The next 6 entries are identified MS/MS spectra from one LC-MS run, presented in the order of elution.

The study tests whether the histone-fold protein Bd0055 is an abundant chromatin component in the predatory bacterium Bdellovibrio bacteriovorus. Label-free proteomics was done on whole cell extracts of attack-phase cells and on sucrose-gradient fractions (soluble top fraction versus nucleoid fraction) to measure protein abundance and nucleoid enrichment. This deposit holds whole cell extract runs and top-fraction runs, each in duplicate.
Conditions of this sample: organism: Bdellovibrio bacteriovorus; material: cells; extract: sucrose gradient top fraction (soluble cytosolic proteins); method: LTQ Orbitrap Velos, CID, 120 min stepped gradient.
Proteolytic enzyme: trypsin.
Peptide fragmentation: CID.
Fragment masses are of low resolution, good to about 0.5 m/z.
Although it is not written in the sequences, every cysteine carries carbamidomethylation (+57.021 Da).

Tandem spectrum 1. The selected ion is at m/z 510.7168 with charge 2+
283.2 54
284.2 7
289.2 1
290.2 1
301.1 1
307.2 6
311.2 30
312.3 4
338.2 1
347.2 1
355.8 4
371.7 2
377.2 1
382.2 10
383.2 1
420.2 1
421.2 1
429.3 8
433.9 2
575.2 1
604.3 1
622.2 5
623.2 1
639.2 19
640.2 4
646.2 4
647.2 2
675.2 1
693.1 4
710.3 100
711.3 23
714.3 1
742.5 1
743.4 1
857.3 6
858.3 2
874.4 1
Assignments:
283.2	a2+
307.2	y2+
311.2	b2+
355.8	y6++
382.2	b3+
383.2	b3+ M+1
429.3	y7++
622.2	y5-NH3+
623.2	y5-NH3+ M+1
639.2	y5+
640.2	y5+ M+1
710.3	y6+
711.3	y6+ M+1
Assignment: YFAQGM(ox)CK (99%)

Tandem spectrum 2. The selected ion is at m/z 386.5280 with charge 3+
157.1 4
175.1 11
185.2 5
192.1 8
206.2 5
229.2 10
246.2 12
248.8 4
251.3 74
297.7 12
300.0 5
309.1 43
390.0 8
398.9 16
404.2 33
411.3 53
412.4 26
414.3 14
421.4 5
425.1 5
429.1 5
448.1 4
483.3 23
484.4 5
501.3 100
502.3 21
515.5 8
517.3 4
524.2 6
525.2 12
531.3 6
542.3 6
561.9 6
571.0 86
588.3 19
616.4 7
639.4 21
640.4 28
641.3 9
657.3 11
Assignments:
157.1	y1-H2O+
175.1	y1+
229.2	y2-NH3+
246.2	y2+
251.3	y5++
309.1	y6++
404.2	y4+
411.3	b3-H2O+
421.4	b7++
429.1	b3+
483.3	b9-H2O++ or y5-H2O+
501.3	y5+
502.3	y5+ M+1
515.5	y9++
542.3	b4+
616.4	y6+
657.3	b5+
Assignment: QYHIDPSAAR (99%)

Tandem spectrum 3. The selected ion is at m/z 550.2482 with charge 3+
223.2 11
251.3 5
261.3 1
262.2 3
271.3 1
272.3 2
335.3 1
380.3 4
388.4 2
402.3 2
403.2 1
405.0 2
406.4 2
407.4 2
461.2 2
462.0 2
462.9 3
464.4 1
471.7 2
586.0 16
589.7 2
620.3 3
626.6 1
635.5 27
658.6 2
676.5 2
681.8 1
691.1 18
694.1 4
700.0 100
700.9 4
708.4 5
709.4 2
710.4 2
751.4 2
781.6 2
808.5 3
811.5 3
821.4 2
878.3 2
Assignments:
223.2	a2+
251.3	b2+
262.2	y2+
380.3	b3+
462.9	y8-H2O++
471.7	y8++
586.0	y10++
635.5	y11++
691.1	y12-H2O++
700.0	y12++
781.6	y13++
Assignment: SYEVLDEHSTPEDK (99%)

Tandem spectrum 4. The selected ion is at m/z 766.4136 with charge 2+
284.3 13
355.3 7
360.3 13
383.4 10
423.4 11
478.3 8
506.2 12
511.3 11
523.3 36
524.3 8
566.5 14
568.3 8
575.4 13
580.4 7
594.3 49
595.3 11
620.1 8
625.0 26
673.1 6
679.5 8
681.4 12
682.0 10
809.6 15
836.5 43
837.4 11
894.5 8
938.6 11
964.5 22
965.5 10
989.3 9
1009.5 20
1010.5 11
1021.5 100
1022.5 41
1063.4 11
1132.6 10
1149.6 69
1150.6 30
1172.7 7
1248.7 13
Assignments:
284.3	b3+
355.3	a4+
360.3	y3+
383.4	b4+
506.2	y4-NH3+
511.3	b5+ or y9++
523.3	y4+
524.3	y4+ M+1
566.5	y10-H2O++
568.3	b6+
575.4	y10++
594.3	y5+
595.3	y5+ M+1
625.0	y11++
679.5	b7-NH3+
681.4	y12++
809.6	b8+
836.5	y7+
837.4	y7+ M+1
938.6	b9+
964.5	y8+
965.5	y8+ M+1
1009.5	b10+
1010.5	b10+ M+1
1021.5	y9+
1022.5	y9+ M+1
1132.6	y10-NH3+
1149.6	y10+
1150.6	y10+ M+1
1172.7	b11+
1248.7	y11+
Assignment: VALVQGQLEAYNAR (99%)

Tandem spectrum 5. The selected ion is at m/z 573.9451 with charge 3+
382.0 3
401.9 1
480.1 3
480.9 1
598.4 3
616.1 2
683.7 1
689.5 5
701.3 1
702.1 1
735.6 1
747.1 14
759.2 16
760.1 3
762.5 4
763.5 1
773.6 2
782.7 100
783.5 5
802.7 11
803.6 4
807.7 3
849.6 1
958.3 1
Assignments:
382.0	y6++
616.1	y10++
689.5	y11++
747.1	y12++
762.5	y6+
763.5	y6+ M+1
782.7	y13++
958.3	b9+
Assignment: GVADFDHSEPEYLIK (90%)

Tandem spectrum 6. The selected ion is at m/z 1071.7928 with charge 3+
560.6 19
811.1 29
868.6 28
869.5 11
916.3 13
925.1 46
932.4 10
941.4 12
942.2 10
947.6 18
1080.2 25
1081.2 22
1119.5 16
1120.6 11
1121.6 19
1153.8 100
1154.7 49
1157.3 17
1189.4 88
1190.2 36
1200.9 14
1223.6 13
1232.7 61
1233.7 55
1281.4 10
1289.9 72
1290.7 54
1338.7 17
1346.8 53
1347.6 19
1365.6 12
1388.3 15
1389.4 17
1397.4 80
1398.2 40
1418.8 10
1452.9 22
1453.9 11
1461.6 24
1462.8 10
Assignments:
560.6	y10++
811.1	y15++
868.6	y16++
925.1	y17++
1080.2	y19++
1119.5	y10+
1120.6	y10+ M+1
1153.8	y20++
1189.4	y21++
1223.6	y22-H2O++
1232.7	y22++
1289.9	y23++
1346.8	y24++
1365.6	b11+
1388.3	y25-H2O++
1397.4	y25++
1418.8	y13+
Assignment: YEQTNNSAFYM(ox)IDSDEAVWNTGRDEGGK (90%)